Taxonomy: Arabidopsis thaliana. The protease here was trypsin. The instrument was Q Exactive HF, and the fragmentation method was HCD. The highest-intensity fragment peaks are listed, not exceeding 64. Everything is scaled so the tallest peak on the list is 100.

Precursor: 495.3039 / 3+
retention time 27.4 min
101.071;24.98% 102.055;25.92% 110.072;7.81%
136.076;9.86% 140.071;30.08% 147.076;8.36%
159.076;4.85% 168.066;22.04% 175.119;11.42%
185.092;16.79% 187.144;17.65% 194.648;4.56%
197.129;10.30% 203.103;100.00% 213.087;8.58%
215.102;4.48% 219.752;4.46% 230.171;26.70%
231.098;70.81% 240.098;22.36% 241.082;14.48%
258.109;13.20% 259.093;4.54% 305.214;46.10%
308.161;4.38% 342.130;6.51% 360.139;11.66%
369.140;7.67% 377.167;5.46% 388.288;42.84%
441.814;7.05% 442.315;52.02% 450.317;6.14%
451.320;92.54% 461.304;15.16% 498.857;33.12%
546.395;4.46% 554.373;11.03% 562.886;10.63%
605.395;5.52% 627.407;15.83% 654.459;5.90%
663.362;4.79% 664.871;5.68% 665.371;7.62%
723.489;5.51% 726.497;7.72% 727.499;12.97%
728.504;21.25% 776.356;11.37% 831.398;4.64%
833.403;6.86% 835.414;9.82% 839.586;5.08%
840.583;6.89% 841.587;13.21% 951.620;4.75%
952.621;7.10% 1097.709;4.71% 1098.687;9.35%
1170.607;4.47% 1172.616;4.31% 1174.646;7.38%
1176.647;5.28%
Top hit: TEEQLK(tmtpro)K(tmtpro)
ID confidence: 99%
Modified residues: a TMTpro tag on K6 and a TMTpro tag on K7
Chemical formula: C53[13C]14H116N12[15N]4O20
Calculated monoisotopic mass: 1482.8903 Da
Precursor error: -0.3 ppm
Share of listed intensity explained: 56%
Bonds covered: 5 of 6
Measured neutral mass: 1482.890 Da
Residues whose order the peaks leave open: T1-E2
Peaks accounted for:
  451.32 y1
  442.32 y2^2
  498.86 y3^2
  562.89 y4^2
  627.41 y5^2
  231.10 b2
  360.14 b3
  554.37 y4-17^2
  213.09 b2-18
  342.13 b3-18
  203.10 a2
  240.10 internal EQ-18
  241.08 internal EE-18
  258.11 internal EQ
  259.09 internal EE
  546.40 internal LK(tmtpro)
  101.07 imm. Q
  102.06 imm. E
  305.21 cleaved tag